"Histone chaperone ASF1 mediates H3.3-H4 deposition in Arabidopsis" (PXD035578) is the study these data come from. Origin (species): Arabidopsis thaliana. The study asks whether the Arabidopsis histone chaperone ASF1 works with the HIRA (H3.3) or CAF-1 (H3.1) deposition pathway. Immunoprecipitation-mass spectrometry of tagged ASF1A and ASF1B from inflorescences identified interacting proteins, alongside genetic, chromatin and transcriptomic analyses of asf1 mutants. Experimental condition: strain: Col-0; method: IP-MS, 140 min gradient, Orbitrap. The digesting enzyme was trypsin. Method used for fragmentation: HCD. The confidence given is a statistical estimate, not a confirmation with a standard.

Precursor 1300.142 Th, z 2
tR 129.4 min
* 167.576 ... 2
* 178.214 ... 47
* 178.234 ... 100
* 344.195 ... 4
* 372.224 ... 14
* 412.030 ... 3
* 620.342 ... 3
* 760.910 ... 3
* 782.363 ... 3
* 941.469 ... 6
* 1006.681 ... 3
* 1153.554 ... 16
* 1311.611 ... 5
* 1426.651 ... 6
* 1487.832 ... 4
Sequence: FTLAMAPTLNLDGTPDTGYFTPGAK
Confidence: 90%
Chemical formula: C118H179N27O37S | Explained intensity: 25% | Bond coverage: 6 of 24 | Precursor neutral mass: 2598.269 Da
Ion assignments: 372.224 is y4 | 620.342 is y6 | 941.469 is y9 | 1153.554 is y11 | 1311.611 is y13 | 1426.651 is y14 | 344.195 is b3-H2O